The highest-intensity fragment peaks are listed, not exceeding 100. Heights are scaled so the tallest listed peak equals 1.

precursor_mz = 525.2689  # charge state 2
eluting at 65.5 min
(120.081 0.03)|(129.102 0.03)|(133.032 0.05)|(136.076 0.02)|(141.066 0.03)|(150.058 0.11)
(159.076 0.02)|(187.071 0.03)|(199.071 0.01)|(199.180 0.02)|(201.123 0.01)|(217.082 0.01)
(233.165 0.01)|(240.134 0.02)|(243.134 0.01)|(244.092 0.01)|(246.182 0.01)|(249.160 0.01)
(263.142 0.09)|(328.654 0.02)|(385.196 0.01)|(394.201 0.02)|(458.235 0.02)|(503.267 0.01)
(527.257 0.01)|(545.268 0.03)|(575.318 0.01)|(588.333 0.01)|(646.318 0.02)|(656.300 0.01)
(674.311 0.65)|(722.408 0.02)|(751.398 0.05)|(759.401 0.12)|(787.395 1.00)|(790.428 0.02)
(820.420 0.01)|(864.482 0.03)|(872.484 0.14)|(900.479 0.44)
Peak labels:
| m/z | ion |
|---|---|
| 150.058 | y1 +M |
| 263.142 | y2 +L |
| 458.235 | b4 |
| 545.268 | b5 +S |
| 674.311 | b6 +E |
| 787.395 | b7 +L |
| 394.201 | b7++ |
| 900.479 | b8 +L |
| 527.257 | b5-H2O |
| 656.300 | b6-H2O |
| 328.654 | b6-H2O++ |
| 385.196 | b7-H2O++ |
| 646.318 | a6 |
| 759.401 | a7 |
| 872.484 | a8 |
| 141.066 | int(AS-H2O) |
| 159.076 | int(AS) |
| 199.071 | int(SE-H2O) |
| 217.082 | int(SE) |
| 243.134 | int(EL) |
First choice: RETASELLM
How sure: secure
Other contenders: -
Calculated mass: 1048.5223 Da; Precursor mass error: +0.9 ppm; Cleavages seen: 5 of 8; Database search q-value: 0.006; Taxon: Homo sapiens; Precursor neutral mass: 1048.523 Da; Order not fixed by the main ion series: R1-A4

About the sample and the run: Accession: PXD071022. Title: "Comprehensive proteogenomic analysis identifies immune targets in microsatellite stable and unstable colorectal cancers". Sample from Homo sapiens. The sample: material: primary tumor tissue (colon); clinical group: colorectal adenocarcinoma; extract: HLA class I peptides (W6/32 immunoprecipitation). These are peptides measured without any protease digest. Spectra were acquired on Orbitrap Ascend.